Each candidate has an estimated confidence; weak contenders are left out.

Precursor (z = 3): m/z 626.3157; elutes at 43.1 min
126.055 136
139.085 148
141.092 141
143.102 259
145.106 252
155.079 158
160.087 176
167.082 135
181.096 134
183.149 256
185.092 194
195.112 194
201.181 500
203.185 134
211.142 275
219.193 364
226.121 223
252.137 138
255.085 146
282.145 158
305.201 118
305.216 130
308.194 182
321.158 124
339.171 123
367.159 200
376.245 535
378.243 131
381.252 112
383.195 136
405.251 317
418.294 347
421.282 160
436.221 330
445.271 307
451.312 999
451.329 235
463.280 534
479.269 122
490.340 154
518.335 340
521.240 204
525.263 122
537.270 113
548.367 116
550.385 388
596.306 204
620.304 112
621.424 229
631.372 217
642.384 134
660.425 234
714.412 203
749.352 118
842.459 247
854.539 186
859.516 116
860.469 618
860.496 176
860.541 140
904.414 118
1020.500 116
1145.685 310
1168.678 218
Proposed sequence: [iTRAQ8plex]-SHLIVWQVMC[Carbamidomethyl]GNE
Probability: 0.90
Runners-up: none
Chemical formula: C75[13C]7H129N22[15N]O23S2 | Monoisotopic mass: 1875.9278 Da | Precursor error: -1.4 ppm | Intensity explained: 5% | Backbone bonds with an ion: 4 of 12 | Taxon: Mus musculus | Neutral mass: 1875.925 Da | Order not shown by the fragments: S1-L3, W6-Q7, V8-E13
Peak assignments: 378.24 (b4++); 620.30 (p-H2O+++); 642.38 (b3); 854.54 (b5); 1168.68 (b7)

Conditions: Source organism: Mus musculus. Experimental condition: material: cultured fibroblast cells; time: 24 h treatment; medium: DMEM with 10% fetal bovine serum; mixed in run: normal NIH-3T3 and Ras-transformed NIH-3T3 cells treated with vehicle (DMSO), geldanamycin, PU-H71 or pochoxime A. enzyme=trypsin. Instrument of acquisition: TripleTOF 5600.